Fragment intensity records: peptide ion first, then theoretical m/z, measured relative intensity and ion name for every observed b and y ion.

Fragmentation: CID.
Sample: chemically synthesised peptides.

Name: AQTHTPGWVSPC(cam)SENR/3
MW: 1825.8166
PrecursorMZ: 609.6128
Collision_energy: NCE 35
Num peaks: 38
175.119 1 y1
200.103 2 b2
253.122 1 y4(2+)
270.132 2 b5(2+)
289.162 5 y2
301.151 2 b3
333.137 7 y5(2+)
347.169 1 b7(2+)
381.664 91 y6(2+)
418.204 3 y3
425.180 72 y7(2+)
438.210 4 b4
440.209 15 b8(2+)
474.714 13 y8(2+)
489.743 59 b9(2+)
505.237 11 y4
533.259 100 b10(2+)
539.257 4 b5
581.786 26 b11(2+)
596.264 6 y10(2+)
636.310 3 b6
644.791 4 y11(2+)
661.801 3 b12(2+)
665.267 8 y5
693.331 3 b7
695.314 3 y12(2+)
705.317 5 b13(2+)
762.320 89 y6
769.838 5 b14(2+)
814.368 6 y14(2+)
826.860 5 b15(2+)
849.352 63 y7
878.397 2 y15(2+)
879.411 13 b8
948.420 9 y8
978.479 25 b9
1065.511 23 b10
1134.500 1 y9

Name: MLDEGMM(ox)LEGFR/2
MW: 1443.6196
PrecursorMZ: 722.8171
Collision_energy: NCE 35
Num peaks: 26
245.132 14 b2
322.187 7 y2
360.159 23 b3
379.209 69 y3
384.689 1 y6(2+)
450.209 1 y7(2+)
478.720 3 y8(2+)
489.201 17 b4
508.251 41 y4
543.241 4 y9(2+)
546.223 6 b5
600.755 43 y10(2+)
621.336 41 y5
657.297 24 y11(2+)
677.263 17 b6
768.371 55 y6
824.299 17 b7
899.411 31 y7
937.383 25 b8
956.433 100 y8
1066.425 54 b9
1085.475 41 y9
1123.447 9 b10
1200.502 94 y10
1270.515 19 b11
1313.586 6 y11

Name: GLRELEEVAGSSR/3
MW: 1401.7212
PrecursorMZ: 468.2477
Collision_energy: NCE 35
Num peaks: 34
164.111 1 b3(2+)
171.113 2 b2
175.095 3 y3(2+)
175.119 3 y1
203.606 1 y4(2+)
228.632 1 b4(2+)
239.124 4 y5(2+)
262.151 3 y2
285.174 1 b5(2+)
288.659 6 y6(2+)
327.214 4 b3
349.183 9 y3
349.695 9 b6(2+)
353.180 3 y7(2+)
406.204 78 y4
414.217 8 b7(2+)
456.257 14 b4
463.751 1 b8(2+)
474.243 1 y9(2+)
477.242 46 y5
499.269 100 b9(2+)
527.780 11 b10(2+)
538.765 1 y10(2+)
569.341 3 b5
571.296 6 b11(2+)
576.310 5 y6
616.815 2 y11(2+)
673.357 3 y12(2+)
698.383 5 b6
705.353 2 y7
827.426 8 b7
834.395 1 y8
926.494 3 b8
997.531 1 b9

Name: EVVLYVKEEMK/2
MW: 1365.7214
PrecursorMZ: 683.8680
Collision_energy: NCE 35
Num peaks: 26
229.118 15 b2
278.153 29 y2
328.187 20 b3
382.205 1 y6(2+)
407.196 7 y3
416.252 1 b7(2+)
441.271 9 b4
463.736 11 y7(2+)
480.774 1 b8(2+)
520.278 31 y8(2+)
536.238 27 y4
545.295 4 b9(2+)
569.812 89 y9(2+)
604.334 16 b5
619.347 22 y10(2+)
664.333 35 y5
703.403 11 b6
763.402 55 y6
831.497 3 b7
926.465 100 y7
960.540 10 b8
1039.549 51 y8
1089.583 53 b9
1138.618 25 y9
1220.623 15 b10
1237.686 1 y10

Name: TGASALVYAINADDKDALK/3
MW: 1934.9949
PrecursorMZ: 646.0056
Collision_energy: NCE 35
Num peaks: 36
230.114 5 b3
260.197 1 y2
287.682 1 y5(2+)
317.146 2 b4
331.234 1 y3
345.195 1 y6(2+)
388.183 4 b5
438.227 1 y8(2+)
446.261 1 y4
495.249 2 y9(2+)
501.267 5 b6
551.791 4 y10(2+)
574.356 4 y5
587.309 11 y11(2+)
600.335 5 b7
668.841 27 y12(2+)
689.383 1 y6
718.375 50 y13(2+)
745.878 3 b15(2+)
763.398 2 b8
774.917 62 y14(2+)
803.391 2 b16(2+)
804.410 4 y7
810.436 42 y15(2+)
834.436 2 b9
853.952 100 y16(2+)
875.447 2 y8
889.470 74 y17(2+)
895.452 2 b18(2+)
947.520 1 b10
989.490 2 y9
1102.574 1 y10
1132.600 1 b12
1173.611 1 y11
1336.674 1 y12
1362.654 1 b14

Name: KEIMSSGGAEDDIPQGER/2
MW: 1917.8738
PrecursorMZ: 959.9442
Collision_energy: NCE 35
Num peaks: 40
304.162 1 y2
361.183 5 y3
371.229 4 b3
431.210 1 b9(2+)
489.242 3 y4
502.269 6 b4
553.245 2 b11(2+)
565.260 1 y10(2+)
586.294 100 y5
589.301 4 b5
622.281 1 y12(2+)
667.301 1 b13(2+)
676.333 5 b6
699.378 80 y6
709.313 1 y14(2+)
733.355 4 b7
774.833 2 y15(2+)
790.376 4 b8
808.367 1 b16(2+)
814.405 34 y7
831.375 5 y16(2+)
861.413 11 b9
929.432 26 y8
990.456 9 b10
1058.475 19 y9
1105.483 23 b11
1129.512 11 y10
1186.533 15 y11
1220.510 52 b12
1243.555 29 y12
1330.587 23 y13
1333.594 56 b13
1417.619 29 y14
1430.647 1 b14
1548.659 18 y15
1558.705 4 b15
1615.727 1 b16
1661.744 7 y16
1744.769 6 b17
1790.786 3 y17

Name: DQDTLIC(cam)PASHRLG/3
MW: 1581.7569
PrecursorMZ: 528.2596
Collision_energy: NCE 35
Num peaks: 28
173.116 1 y3(2+)
189.123 1 y2
241.645 1 y4(2+)
244.093 9 b2
285.161 1 y5(2+)
320.680 1 y6(2+)
345.224 1 y3
359.120 3 b3
369.206 4 y7(2+)
449.222 9 y8(2+)
460.167 4 b4
482.283 1 y4
505.764 21 y9(2+)
562.306 19 y10(2+)
569.315 1 y5
573.251 3 b5
612.830 27 y11(2+)
619.777 1 b11(2+)
640.353 1 y6
670.343 100 y12(2+)
686.336 2 b6
734.372 1 y13(2+)
737.405 3 y7
754.370 1 b13(2+)
846.366 1 b7
897.436 1 y8
1010.520 1 y9
1014.456 1 b9

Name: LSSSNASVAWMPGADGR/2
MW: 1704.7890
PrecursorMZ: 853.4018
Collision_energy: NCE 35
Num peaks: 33
232.140 1 y2
347.167 2 y3
375.187 1 b4
418.204 1 y4
445.203 1 y8(2+)
475.226 2 y5
489.230 2 b5
530.256 1 y10(2+)
560.267 2 b6
572.279 100 y6
609.290 2 y12(2+)
647.299 1 b7
666.312 1 y13(2+)
703.319 64 y7
709.828 1 y14(2+)
746.368 8 b8
753.344 3 y15(2+)
817.405 9 b9
889.398 37 y8
960.436 53 y9
1003.484 19 b10
1059.504 11 y10
1134.525 28 b11
1146.536 14 y11
1217.573 7 y12
1231.578 2 b12
1288.599 1 b13
1331.616 1 y13
1359.636 2 b14
1418.648 1 y14
1474.663 3 b15
1531.685 1 b16
1592.712 1 y16

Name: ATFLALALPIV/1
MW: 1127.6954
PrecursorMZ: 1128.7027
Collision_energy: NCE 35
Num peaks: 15
328.223 1 y3
433.245 1 b4
441.307 3 y4
504.282 2 b5
512.344 1 y5
617.366 6 b6
625.428 3 y6
688.403 35 b7
696.465 1 y7
801.487 100 b8
809.549 1 y8
898.540 7 b9
956.618 1 y9
1011.624 23 b10
1057.666 1 y10

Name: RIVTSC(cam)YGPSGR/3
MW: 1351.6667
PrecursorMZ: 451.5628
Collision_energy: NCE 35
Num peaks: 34
135.600 1 b2(2+)
160.090 1 y3(2+)
175.119 4 y1
185.134 4 b3(2+)
208.616 17 y4(2+)
232.140 4 y2
235.658 1 b4(2+)
237.127 19 y5(2+)
270.192 6 b2
279.174 8 b5(2+)
318.659 41 y6(2+)
319.172 41 y3
359.189 23 b6(2+)
369.261 7 b3
398.674 10 y7(2+)
416.225 98 y4
440.721 43 b7(2+)
442.190 29 y8(2+)
469.232 100 b8(2+)
470.309 12 b4
473.247 77 y5
492.714 4 y9(2+)
517.758 4 b9(2+)
542.248 2 y10(2+)
557.341 9 b5
561.274 5 b10(2+)
598.790 3 y11(2+)
636.310 46 y6
717.371 30 b6
796.341 1 y7
880.435 11 b7
883.373 1 y8
937.456 6 b8
984.420 1 y9

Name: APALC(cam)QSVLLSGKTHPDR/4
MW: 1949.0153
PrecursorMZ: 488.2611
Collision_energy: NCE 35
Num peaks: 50
169.097 4 b2
175.119 5 y1
175.424 5 y4(3+)
194.103 4 y3(2+)
209.107 1 y5(3+)
240.134 3 b3
251.805 1 y6(3+)
290.146 1 y2
299.823 4 y8(3+)
313.156 1 y5(2+)
337.517 10 y9(3+)
353.218 3 b4
375.212 21 y10(3+)
377.204 2 y6(2+)
387.199 11 y3
405.714 27 y7(2+)
408.235 5 y11(3+)
437.246 4 y12(3+)
449.230 52 y8(2+)
479.932 18 y13(3+)
505.773 72 y9(2+)
513.249 5 b5
521.949 5 b15(3+)
524.258 4 y4
533.275 36 y14(3+)
554.299 3 b16(3+)
562.315 100 y10(2+)
570.970 11 y15(3+)
594.649 66 y16(3+)
611.849 11 y11(2+)
625.305 8 y5
627.000 16 y17(3+)
641.308 5 b6
655.365 10 y12(2+)
663.366 1 b13(2+)
719.394 6 y13(2+)
728.340 10 b7
753.400 1 y6
782.419 4 b15(2+)
799.409 12 y14(2+)
810.422 3 y7
827.408 19 b8
888.459 1 b17(2+)
891.470 1 y16(2+)
897.454 1 y8
940.492 9 b9
1010.538 1 y9
1053.576 1 b10
1140.608 1 b11
1197.630 1 b12

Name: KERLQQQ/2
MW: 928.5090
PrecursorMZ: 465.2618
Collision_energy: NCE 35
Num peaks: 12
147.076 12 y1
258.145 49 b2
275.135 14 y2
328.198 71 b5(2+)
401.214 100 y6(2+)
403.194 9 y3
414.246 28 b3
527.330 14 b4
655.389 29 b5
672.379 11 y5
783.447 76 b6
801.421 37 y6